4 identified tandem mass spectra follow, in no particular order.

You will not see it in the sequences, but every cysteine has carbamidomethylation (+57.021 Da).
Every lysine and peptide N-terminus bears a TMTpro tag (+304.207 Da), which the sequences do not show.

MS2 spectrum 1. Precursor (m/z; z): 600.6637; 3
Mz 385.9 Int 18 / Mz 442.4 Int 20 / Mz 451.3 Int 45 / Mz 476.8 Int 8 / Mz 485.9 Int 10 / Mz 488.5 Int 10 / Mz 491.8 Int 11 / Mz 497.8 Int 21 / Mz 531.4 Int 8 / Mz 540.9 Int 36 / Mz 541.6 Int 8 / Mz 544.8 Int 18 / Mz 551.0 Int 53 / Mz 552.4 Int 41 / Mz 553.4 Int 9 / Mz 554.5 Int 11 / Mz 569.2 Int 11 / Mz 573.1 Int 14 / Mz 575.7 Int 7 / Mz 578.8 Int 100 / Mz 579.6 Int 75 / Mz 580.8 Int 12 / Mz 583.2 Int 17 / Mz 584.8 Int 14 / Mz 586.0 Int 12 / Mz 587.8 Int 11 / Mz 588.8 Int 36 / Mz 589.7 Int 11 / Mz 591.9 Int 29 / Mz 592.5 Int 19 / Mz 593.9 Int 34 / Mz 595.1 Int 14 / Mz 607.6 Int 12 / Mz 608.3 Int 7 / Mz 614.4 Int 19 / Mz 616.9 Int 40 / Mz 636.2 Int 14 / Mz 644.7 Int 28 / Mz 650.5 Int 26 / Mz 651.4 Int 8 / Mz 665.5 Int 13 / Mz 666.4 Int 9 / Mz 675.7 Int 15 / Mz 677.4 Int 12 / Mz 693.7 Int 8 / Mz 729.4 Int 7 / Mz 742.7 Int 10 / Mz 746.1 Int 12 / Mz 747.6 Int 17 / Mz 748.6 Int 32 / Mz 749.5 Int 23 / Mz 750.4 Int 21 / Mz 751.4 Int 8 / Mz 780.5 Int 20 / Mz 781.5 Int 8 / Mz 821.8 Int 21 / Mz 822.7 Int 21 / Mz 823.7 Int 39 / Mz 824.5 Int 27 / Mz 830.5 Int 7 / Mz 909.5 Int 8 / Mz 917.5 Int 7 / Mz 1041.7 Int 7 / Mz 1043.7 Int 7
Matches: {"HEAQLSTDYK": "secure"}
Molecular formula: C67[13C]14H128N16[15N]4O25; Calculated monoisotopic mass: 1798.9711 Da; Mass error: -1.0 ppm; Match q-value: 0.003; Protein: Tetratricopeptide repeat protein 28 (TTC28, Q96AY4); Order not shown by the fragments: H1-Q4
Assigned peaks:
Mz 385.9 Int 18 b4(2+) / Mz 442.4 Int 20 b5(2+) or b1 / Mz 451.3 Int 45 y1 / Mz 476.8 Int 8 none / Mz 485.9 Int 10 b6(2+) / Mz 488.5 Int 10 none / Mz 491.8 Int 11 none / Mz 497.8 Int 21 none / Mz 531.4 Int 8 none / Mz 540.9 Int 36 none / Mz 541.6 Int 8 none / Mz 544.8 Int 18 none / Mz 551.0 Int 53 none / Mz 552.4 Int 41 none / Mz 553.4 Int 9 none / Mz 554.5 Int 11 none / Mz 569.2 Int 11 none / Mz 573.1 Int 14 none / Mz 575.7 Int 7 none / Mz 578.8 Int 100 none / Mz 579.6 Int 75 none / Mz 580.8 Int 12 none / Mz 583.2 Int 17 none / Mz 584.8 Int 14 none / Mz 586.0 Int 12 none / Mz 587.8 Int 11 none / Mz 588.8 Int 36 none / Mz 589.7 Int 11 none / Mz 591.9 Int 29 none / Mz 592.5 Int 19 none / Mz 593.9 Int 34 b8(2+) / Mz 595.1 Int 14 none / Mz 607.6 Int 12 none / Mz 608.3 Int 7 none / Mz 614.4 Int 19 y2 / Mz 616.9 Int 40 none / Mz 636.2 Int 14 none / Mz 644.7 Int 28 none / Mz 650.5 Int 26 none / Mz 651.4 Int 8 none / Mz 665.5 Int 13 none / Mz 666.4 Int 9 none / Mz 675.7 Int 15 b9(2+) / Mz 677.4 Int 12 none / Mz 693.7 Int 8 none / Mz 729.4 Int 7 y3 / Mz 742.7 Int 10 none / Mz 746.1 Int 12 none / Mz 747.6 Int 17 none / Mz 748.6 Int 32 none / Mz 749.5 Int 23 none / Mz 750.4 Int 21 none / Mz 751.4 Int 8 none / Mz 780.5 Int 20 none / Mz 781.5 Int 8 none / Mz 821.8 Int 21 none / Mz 822.7 Int 21 none / Mz 823.7 Int 39 none / Mz 824.5 Int 27 none / Mz 830.5 Int 7 y4 / Mz 909.5 Int 8 none / Mz 917.5 Int 7 y5 / Mz 1041.7 Int 7 none / Mz 1043.7 Int 7 none

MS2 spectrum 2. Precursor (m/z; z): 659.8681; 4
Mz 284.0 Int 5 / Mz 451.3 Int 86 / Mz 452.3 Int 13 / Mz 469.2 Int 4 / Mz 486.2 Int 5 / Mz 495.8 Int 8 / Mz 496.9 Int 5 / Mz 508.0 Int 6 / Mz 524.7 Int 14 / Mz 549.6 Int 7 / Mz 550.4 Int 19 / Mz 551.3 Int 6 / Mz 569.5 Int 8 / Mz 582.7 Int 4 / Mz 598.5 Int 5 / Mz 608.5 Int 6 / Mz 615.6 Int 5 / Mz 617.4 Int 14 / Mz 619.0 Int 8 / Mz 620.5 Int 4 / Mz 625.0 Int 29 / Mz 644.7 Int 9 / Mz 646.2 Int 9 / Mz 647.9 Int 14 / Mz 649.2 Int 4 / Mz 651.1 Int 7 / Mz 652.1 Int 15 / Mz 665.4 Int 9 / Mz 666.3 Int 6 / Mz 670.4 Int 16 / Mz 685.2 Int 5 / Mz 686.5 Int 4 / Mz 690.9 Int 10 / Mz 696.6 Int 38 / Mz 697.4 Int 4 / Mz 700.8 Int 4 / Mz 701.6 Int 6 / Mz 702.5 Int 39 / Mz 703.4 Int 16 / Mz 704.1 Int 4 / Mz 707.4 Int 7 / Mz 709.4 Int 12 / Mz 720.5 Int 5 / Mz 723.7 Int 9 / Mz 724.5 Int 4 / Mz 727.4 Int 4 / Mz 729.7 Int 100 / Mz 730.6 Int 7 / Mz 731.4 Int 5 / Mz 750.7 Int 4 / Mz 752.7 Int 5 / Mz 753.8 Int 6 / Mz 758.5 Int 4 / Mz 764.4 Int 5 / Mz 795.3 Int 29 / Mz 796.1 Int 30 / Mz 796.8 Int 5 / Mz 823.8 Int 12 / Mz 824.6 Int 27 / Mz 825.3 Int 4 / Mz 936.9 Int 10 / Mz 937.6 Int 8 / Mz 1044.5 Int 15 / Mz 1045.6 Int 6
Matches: {"FSMPGFKGEGPEVDVK": "secure"}
Molecular formula: C102[13C]21H193N21[15N]6O33S; Calculated monoisotopic mass: 2635.4501 Da; Mass error: -2.6 ppm; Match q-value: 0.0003; Protein: Neuroblast differentiation-associated protein AHNAK (AHNAK, Q09666); Order not shown by the fragments: F1-M3, P4-K7, G8-E9, P11-E12
Assigned peaks:
Mz 284.0 Int 5 none / Mz 451.3 Int 86 y1 / Mz 452.3 Int 13 none / Mz 469.2 Int 4 none / Mz 486.2 Int 5 none / Mz 495.8 Int 8 y6(2+) / Mz 496.9 Int 5 none / Mz 508.0 Int 6 none / Mz 524.7 Int 14 none / Mz 549.6 Int 7 none / Mz 550.4 Int 19 y2 / Mz 551.3 Int 6 y2 M+1 / Mz 569.5 Int 8 none / Mz 582.7 Int 4 none / Mz 598.5 Int 5 none / Mz 608.5 Int 6 none / Mz 615.6 Int 5 none / Mz 617.4 Int 14 y9(2+) / Mz 619.0 Int 8 none / Mz 620.5 Int 4 none / Mz 625.0 Int 29 none / Mz 644.7 Int 9 none / Mz 646.2 Int 9 none / Mz 647.9 Int 14 none / Mz 649.2 Int 4 none / Mz 651.1 Int 7 none / Mz 652.1 Int 15 none / Mz 665.4 Int 9 y3 / Mz 666.3 Int 6 none / Mz 670.4 Int 16 b3 / Mz 685.2 Int 5 none / Mz 686.5 Int 4 none / Mz 690.9 Int 10 none / Mz 696.6 Int 38 none / Mz 697.4 Int 4 none / Mz 700.8 Int 4 none / Mz 701.6 Int 6 none / Mz 702.5 Int 39 b7(2+) / Mz 703.4 Int 16 none / Mz 704.1 Int 4 none / Mz 707.4 Int 7 none / Mz 709.4 Int 12 none / Mz 720.5 Int 5 none / Mz 723.7 Int 9 none / Mz 724.5 Int 4 none / Mz 727.4 Int 4 none / Mz 729.7 Int 100 none / Mz 730.6 Int 7 none / Mz 731.4 Int 5 none / Mz 750.7 Int 4 none / Mz 752.7 Int 5 none / Mz 753.8 Int 6 none / Mz 758.5 Int 4 none / Mz 764.4 Int 5 y4 / Mz 795.3 Int 29 b9(2+) / Mz 796.1 Int 30 none / Mz 796.8 Int 5 none / Mz 823.8 Int 12 b10(2+) / Mz 824.6 Int 27 none / Mz 825.3 Int 4 none / Mz 936.9 Int 10 b12(2+) / Mz 937.6 Int 8 none / Mz 1044.5 Int 15 none / Mz 1045.6 Int 6 none

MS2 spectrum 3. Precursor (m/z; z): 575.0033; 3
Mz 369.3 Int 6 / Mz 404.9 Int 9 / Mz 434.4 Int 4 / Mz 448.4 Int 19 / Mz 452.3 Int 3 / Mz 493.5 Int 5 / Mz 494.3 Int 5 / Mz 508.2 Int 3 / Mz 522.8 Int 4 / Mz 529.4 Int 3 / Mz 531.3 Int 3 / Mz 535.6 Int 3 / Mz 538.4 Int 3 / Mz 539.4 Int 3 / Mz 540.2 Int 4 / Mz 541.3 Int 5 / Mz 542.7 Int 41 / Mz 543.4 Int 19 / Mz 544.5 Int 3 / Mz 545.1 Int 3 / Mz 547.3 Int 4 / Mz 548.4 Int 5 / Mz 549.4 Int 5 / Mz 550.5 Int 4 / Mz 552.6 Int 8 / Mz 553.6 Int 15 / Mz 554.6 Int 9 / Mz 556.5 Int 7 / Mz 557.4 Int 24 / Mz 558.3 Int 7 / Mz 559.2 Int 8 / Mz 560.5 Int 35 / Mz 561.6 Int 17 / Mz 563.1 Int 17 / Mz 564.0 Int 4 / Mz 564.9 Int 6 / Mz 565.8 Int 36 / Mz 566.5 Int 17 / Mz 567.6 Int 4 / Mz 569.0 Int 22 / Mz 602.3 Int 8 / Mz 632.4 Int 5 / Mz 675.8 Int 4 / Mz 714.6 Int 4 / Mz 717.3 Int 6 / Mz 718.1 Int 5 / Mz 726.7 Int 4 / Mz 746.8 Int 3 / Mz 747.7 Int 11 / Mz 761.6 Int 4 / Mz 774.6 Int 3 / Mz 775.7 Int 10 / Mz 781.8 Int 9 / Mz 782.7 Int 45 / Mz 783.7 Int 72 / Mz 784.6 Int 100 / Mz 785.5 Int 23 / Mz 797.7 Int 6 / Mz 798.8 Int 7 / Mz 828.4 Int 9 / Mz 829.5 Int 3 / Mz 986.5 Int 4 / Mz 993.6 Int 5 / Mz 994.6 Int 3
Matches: {"KASPEAASTPR": "probable"}
Molecular formula: C62[13C]14H129N17[15N]4O23; Calculated monoisotopic mass: 1721.9921 Da; Mass error: -2.4 ppm; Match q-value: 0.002; Protein: Protein PML (PML, P29590); Order not shown by the fragments: P4-E5, A7-R11
Assigned peaks:
Mz 369.3 Int 6 none / Mz 404.9 Int 9 b2(2+) / Mz 434.4 Int 4 none / Mz 448.4 Int 19 b3(2+) / Mz 452.3 Int 3 none / Mz 493.5 Int 5 none / Mz 494.3 Int 5 none / Mz 508.2 Int 3 none / Mz 522.8 Int 4 none / Mz 529.4 Int 3 none / Mz 531.3 Int 3 y5 / Mz 535.6 Int 3 none / Mz 538.4 Int 3 none / Mz 539.4 Int 3 none / Mz 540.2 Int 4 none / Mz 541.3 Int 5 none / Mz 542.7 Int 41 none / Mz 543.4 Int 19 none / Mz 544.5 Int 3 none / Mz 545.1 Int 3 none / Mz 547.3 Int 4 none / Mz 548.4 Int 5 none / Mz 549.4 Int 5 none / Mz 550.5 Int 4 none / Mz 552.6 Int 8 none / Mz 553.6 Int 15 none / Mz 554.6 Int 9 none / Mz 556.5 Int 7 none / Mz 557.4 Int 24 none / Mz 558.3 Int 7 none / Mz 559.2 Int 8 none / Mz 560.5 Int 35 none / Mz 561.6 Int 17 none / Mz 563.1 Int 17 none / Mz 564.0 Int 4 none / Mz 564.9 Int 6 none / Mz 565.8 Int 36 none / Mz 566.5 Int 17 none / Mz 567.6 Int 4 none / Mz 569.0 Int 22 precursor-H2O(3+) / Mz 602.3 Int 8 y6 / Mz 632.4 Int 5 none / Mz 675.8 Int 4 none / Mz 714.6 Int 4 none / Mz 717.3 Int 6 none / Mz 718.1 Int 5 none / Mz 726.7 Int 4 none / Mz 746.8 Int 3 none / Mz 747.7 Int 11 none / Mz 761.6 Int 4 none / Mz 774.6 Int 3 none / Mz 775.7 Int 10 none / Mz 781.8 Int 9 none / Mz 782.7 Int 45 none / Mz 783.7 Int 72 none / Mz 784.6 Int 100 none / Mz 785.5 Int 23 none / Mz 797.7 Int 6 none / Mz 798.8 Int 7 none / Mz 828.4 Int 9 y8 / Mz 829.5 Int 3 y8 M+1 / Mz 986.5 Int 4 y10 / Mz 993.6 Int 5 none / Mz 994.6 Int 3 none

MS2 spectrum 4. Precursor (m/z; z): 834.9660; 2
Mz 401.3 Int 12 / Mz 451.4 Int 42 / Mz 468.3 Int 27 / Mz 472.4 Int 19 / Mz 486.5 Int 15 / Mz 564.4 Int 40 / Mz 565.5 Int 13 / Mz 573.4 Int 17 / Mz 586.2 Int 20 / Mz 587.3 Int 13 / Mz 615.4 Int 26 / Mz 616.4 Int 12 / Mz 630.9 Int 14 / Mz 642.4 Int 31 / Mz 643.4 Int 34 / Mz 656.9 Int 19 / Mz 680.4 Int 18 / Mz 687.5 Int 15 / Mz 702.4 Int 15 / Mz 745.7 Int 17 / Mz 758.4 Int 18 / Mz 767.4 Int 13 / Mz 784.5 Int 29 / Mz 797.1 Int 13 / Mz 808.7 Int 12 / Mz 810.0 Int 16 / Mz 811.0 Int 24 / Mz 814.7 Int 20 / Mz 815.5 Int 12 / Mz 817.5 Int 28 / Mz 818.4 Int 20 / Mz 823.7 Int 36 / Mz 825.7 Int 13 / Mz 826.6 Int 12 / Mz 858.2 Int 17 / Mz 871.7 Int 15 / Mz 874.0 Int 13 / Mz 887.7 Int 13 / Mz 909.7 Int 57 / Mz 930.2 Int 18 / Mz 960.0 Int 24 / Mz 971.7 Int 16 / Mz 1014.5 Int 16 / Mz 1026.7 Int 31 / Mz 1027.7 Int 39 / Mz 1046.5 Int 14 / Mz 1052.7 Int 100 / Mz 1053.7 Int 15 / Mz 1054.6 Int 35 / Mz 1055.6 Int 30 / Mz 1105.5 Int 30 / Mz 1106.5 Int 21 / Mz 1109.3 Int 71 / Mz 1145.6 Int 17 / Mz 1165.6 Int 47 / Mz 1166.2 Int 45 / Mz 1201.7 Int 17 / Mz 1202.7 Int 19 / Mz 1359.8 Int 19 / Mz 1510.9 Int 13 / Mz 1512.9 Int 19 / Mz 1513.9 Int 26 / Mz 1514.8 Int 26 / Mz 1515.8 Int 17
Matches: {"YFPFMDLK": "probable"}
Molecular formula: C69[13C]14H123N11[15N]4O18S; Calculated monoisotopic mass: 1667.9242 Da; Mass error: -4.1 ppm; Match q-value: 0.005; Protein: Nuclear pore membrane glycoprotein 210 (NUP210, Q8TEM1); Order not shown by the fragments: P3-D6
Assigned peaks:
Mz 401.3 Int 12 none / Mz 451.4 Int 42 y1 / Mz 468.3 Int 27 b1 / Mz 472.4 Int 19 none / Mz 486.5 Int 15 none / Mz 564.4 Int 40 y2 / Mz 565.5 Int 13 y2 M+1 / Mz 573.4 Int 17 none / Mz 586.2 Int 20 none / Mz 587.3 Int 13 none / Mz 615.4 Int 26 b2 / Mz 616.4 Int 12 b2 M+1 / Mz 630.9 Int 14 none / Mz 642.4 Int 31 none / Mz 643.4 Int 34 none / Mz 656.9 Int 19 none / Mz 680.4 Int 18 none / Mz 687.5 Int 15 none / Mz 702.4 Int 15 none / Mz 745.7 Int 17 none / Mz 758.4 Int 18 none / Mz 767.4 Int 13 none / Mz 784.5 Int 29 none / Mz 797.1 Int 13 none / Mz 808.7 Int 12 none / Mz 810.0 Int 16 none / Mz 811.0 Int 24 none / Mz 814.7 Int 20 none / Mz 815.5 Int 12 none / Mz 817.5 Int 28 none / Mz 818.4 Int 20 none / Mz 823.7 Int 36 none / Mz 825.7 Int 13 none / Mz 826.6 Int 12 none / Mz 858.2 Int 17 none / Mz 871.7 Int 15 none / Mz 874.0 Int 13 none / Mz 887.7 Int 13 none / Mz 909.7 Int 57 none / Mz 930.2 Int 18 none / Mz 960.0 Int 24 none / Mz 971.7 Int 16 none / Mz 1014.5 Int 16 none / Mz 1026.7 Int 31 none / Mz 1027.7 Int 39 none / Mz 1046.5 Int 14 none / Mz 1052.7 Int 100 none / Mz 1053.7 Int 15 none / Mz 1054.6 Int 35 y6 / Mz 1055.6 Int 30 y6 M+1 / Mz 1105.5 Int 30 b6 / Mz 1106.5 Int 21 b6 M+1 / Mz 1109.3 Int 71 none / Mz 1145.6 Int 17 none / Mz 1165.6 Int 47 none / Mz 1166.2 Int 45 none / Mz 1201.7 Int 17 y7 / Mz 1202.7 Int 19 none / Mz 1359.8 Int 19 none / Mz 1510.9 Int 13 none / Mz 1512.9 Int 19 none / Mz 1513.9 Int 26 none / Mz 1514.8 Int 26 none / Mz 1515.8 Int 17 none

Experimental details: Origin (species): Homo sapiens. Digestion enzyme: trypsin. MS/MS on Orbitrap Fusion, fragmentation by CID. Fragment tolerance: 0.5 m/z.